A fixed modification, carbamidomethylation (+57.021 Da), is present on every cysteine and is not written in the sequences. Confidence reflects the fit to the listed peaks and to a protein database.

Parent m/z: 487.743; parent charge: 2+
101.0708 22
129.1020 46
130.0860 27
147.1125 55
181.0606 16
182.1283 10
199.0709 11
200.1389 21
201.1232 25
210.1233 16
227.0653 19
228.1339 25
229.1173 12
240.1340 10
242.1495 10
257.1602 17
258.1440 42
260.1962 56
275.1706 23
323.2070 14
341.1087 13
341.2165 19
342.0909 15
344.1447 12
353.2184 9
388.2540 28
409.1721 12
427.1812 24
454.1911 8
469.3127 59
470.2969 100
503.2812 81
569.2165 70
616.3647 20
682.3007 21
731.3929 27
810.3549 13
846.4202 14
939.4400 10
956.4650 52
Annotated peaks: 147.1125 y1, 275.1706 y2, 388.2540 y3, 503.2812 y4, 616.3647 y5, 731.3929 y6, 846.4202 y7, 129.1020 y1-H2O, 130.0860 y1-NH3, 257.1602 y2-H2O, 258.1440 y2-NH3, 227.0653 b2-NH3, 341.1087 b3-H2O, 342.0909 b3-NH3, 454.1911 b4-H2O, 569.2165 b5-H2O, 682.3007 b6-H2O, 810.3549 b7-H2O, 101.0708 a1, 201.1232 DI-CO internal, 229.1173 DI internal, 242.1495 LQ internal, 344.1447 DDI internal
Matches:
* QDDIDLQK, 0.50
* QDDLDLQK, 0.50
Leucine and isoleucine cannot be told apart here.
Precursor neutral mass: 973.471 Da

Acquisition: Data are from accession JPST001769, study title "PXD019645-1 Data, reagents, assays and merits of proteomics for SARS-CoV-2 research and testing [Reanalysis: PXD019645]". The digest was prepared with trypsin. Instrument: Orbitrap Fusion Lumos.